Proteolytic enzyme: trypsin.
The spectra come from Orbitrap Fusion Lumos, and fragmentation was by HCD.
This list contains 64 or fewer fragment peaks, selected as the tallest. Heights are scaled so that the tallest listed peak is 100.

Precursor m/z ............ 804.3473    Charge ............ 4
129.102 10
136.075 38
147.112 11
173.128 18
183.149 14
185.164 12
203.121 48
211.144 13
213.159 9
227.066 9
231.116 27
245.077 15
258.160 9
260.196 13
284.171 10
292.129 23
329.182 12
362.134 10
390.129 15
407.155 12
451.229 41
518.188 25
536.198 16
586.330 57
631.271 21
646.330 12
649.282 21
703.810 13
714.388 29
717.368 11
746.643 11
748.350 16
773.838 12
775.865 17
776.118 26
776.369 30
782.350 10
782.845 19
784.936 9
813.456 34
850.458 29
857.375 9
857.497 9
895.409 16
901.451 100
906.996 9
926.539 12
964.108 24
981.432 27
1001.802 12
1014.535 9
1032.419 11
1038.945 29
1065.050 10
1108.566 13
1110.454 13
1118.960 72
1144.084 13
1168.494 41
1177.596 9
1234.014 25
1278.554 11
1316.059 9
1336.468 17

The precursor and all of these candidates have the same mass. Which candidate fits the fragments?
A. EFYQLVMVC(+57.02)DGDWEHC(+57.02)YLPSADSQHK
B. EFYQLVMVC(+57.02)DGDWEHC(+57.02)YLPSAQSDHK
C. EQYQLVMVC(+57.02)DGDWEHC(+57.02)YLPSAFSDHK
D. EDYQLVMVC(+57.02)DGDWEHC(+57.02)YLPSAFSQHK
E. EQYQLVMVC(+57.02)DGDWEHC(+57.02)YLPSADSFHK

Candidate D. Tally of matched b and y ions: 2 for A, 2 for B, 4 for C, 18 for D and 4 for E.

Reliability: almost certain
Annotation: y1-H2O+ at 129.102 | imm Y at 136.075 | y1+ at 147.112 | LP-CO internal at 183.149 | LV-CO internal at 185.164 | VM-CO internal at 203.121 | LP internal at 211.144 | LV internal at 213.159 | b2-H2O+ at 227.066 | VM internal at 231.116 | b2+ at 245.077 | y2+ at 284.171 | YQ internal at 292.129 | b3-H2O+ at 390.129 | DYQ internal at 407.155 | y8++ at 451.229 | b4-H2O+ at 518.188 | b4+ at 536.198 | b5-H2O+ at 631.271 | y5+ at 646.330 | b5+ at 649.282 | y6+ at 717.368 | b6+ at 748.350 | y14++ at 895.409 | y8+ at 901.451 | y16++ at 981.432 | y9+ at 1014.535 | y17++ at 1038.945 | y18-NH3++ at 1110.454 | y18++ at 1118.960 | y19++ at 1168.494 | y10+ at 1177.596 | y20++ at 1234.014